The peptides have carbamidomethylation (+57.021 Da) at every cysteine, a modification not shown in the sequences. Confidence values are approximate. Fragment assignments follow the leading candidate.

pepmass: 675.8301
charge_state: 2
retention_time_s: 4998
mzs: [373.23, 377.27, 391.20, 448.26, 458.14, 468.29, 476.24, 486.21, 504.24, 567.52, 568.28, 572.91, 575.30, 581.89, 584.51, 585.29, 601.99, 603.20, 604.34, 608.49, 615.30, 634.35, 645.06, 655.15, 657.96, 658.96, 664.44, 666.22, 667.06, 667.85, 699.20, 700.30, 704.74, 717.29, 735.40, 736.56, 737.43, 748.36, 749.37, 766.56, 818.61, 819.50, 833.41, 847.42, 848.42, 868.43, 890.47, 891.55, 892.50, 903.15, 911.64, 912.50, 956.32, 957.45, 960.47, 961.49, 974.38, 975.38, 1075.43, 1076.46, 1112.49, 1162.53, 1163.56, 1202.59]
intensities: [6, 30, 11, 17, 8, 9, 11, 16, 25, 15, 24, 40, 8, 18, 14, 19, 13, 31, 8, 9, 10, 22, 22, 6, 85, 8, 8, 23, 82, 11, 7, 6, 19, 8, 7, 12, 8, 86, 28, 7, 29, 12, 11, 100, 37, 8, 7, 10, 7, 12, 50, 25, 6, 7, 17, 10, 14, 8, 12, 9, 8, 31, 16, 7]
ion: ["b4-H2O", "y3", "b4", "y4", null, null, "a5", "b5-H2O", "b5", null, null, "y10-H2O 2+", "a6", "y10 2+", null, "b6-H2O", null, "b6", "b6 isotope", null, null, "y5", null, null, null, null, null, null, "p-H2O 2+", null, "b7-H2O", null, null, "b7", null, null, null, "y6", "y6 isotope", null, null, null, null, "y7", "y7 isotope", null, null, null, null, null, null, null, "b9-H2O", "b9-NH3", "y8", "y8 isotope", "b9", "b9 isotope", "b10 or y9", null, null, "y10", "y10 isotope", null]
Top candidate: TSSDIVNWATEK
ID confidence: high
Elemental formula: C58H91N15O22
Calculated mass: 1349.6463 Da
Intensity explained: 58%
Bonds covered: 7 of 11
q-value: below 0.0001

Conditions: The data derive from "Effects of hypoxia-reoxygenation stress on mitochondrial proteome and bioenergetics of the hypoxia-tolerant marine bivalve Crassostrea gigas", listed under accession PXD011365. Source organism: Magallana gigas. Recorded for this sample: material: gill mitochondria; extract: phosphoprotein-enriched mitochondrial proteins. Digested with trypsin. MS/MS fragmentation: CID. Low-resolution MS/MS; allow 0.5 m/z on fragment masses.